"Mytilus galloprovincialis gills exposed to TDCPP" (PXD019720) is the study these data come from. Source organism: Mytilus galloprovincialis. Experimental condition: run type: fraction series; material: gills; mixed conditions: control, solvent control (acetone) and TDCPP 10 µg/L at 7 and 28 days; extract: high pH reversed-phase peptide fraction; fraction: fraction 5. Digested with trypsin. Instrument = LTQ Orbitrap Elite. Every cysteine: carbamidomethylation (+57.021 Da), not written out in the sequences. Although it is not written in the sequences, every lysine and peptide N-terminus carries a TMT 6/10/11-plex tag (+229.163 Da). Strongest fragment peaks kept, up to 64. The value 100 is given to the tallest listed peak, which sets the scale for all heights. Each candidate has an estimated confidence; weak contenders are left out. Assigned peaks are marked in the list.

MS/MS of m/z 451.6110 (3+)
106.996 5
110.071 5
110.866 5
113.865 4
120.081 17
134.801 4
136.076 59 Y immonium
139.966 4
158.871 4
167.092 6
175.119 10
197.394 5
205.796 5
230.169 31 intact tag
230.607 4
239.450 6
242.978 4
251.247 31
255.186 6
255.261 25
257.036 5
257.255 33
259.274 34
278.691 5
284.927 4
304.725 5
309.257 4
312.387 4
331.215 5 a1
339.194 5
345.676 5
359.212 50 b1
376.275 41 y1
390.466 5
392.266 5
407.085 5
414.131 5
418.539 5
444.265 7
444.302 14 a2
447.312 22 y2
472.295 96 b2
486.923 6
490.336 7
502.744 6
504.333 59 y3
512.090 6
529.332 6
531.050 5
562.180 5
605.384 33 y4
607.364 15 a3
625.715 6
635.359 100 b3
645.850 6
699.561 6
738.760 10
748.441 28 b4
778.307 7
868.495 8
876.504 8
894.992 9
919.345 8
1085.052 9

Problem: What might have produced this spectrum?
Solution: ELYITGAK
Conf.: 99%

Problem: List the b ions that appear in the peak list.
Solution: b1, b2, b3 and b4.